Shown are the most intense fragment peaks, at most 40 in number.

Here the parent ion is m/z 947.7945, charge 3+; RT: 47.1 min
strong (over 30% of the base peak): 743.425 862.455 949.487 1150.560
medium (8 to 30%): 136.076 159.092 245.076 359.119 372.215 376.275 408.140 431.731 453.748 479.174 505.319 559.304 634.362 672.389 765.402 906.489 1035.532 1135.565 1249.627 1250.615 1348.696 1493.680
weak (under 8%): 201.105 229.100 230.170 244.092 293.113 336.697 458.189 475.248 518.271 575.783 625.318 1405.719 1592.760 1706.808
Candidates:
* [TMT6plex]-TNNIAYEDVVGGEDWSPMEEK[TMT6plex]: confident
Modified residues: a TMT 6/10/11-plex tag on the N-terminus and a TMT 6/10/11-plex tag on K21; Calculated mass: 2840.3580 Da; Error: +1.3 ppm; Stretches of unproven order: T1-N3, G12-D14
Peak labels: y5 862.455, b5 743.425, y6 949.487, b8 1150.560, b4 672.389, b9 1249.627, immonium W 159.092, y2 505.319, y1 376.275, int. YED 408.140, immonium Y 136.076, y5++ 431.731, y3 634.362, b6 906.489, b10 1348.696, y11 1493.680, y7 1135.565, b3 559.304, b7 1035.532, int. GGED 359.119, y4 765.402, int. ED 245.076, int. AYED 479.174, cleaved tag 230.170, b14 1706.808, y6++ 475.248, int. YE 293.113, int. PM 229.100, int. PM-CO 201.105, y12 1592.760, b11 1405.719, int. GGE 244.092

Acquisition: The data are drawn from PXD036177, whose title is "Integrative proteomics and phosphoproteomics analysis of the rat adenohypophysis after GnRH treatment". The sample was sourced from Rattus norvegicus. The sample: material: adenohypophysis; multiplexed conditions: negative control and GnRH (gonadorelin) treated. The proteins were cleaved with trypsin. Peptides were fragmented with HCD and the spectra were recorded on Q Exactive HF.